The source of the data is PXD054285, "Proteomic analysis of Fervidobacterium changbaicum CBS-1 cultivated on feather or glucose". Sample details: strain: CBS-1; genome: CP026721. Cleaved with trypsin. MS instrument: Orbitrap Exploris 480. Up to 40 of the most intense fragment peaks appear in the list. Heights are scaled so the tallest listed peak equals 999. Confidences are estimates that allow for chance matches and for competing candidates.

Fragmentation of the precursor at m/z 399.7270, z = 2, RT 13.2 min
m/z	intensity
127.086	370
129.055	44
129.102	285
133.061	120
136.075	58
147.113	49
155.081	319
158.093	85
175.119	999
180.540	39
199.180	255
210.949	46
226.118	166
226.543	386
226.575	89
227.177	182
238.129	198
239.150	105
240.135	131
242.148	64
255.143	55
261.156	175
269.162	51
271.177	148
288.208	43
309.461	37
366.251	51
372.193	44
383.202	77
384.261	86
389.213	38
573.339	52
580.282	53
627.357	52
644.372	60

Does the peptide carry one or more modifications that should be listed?
No, nothing to report.

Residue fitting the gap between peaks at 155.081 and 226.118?
A residue mass of 71.037, that of alanine (A), matches the observed gap of 71.037.

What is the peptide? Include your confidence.
GPAAIQKN (prob. 98%)

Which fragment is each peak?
{"a2": 127.086, "b2": 155.081, "y2": 261.156, "b3": 226.118, "int(PAA)": 240.135, "y1": 133.061, "y6": 644.372, "y5": 573.339, "y6-NH3": 627.357, "y3-NH3": 372.193, "y3": 389.213}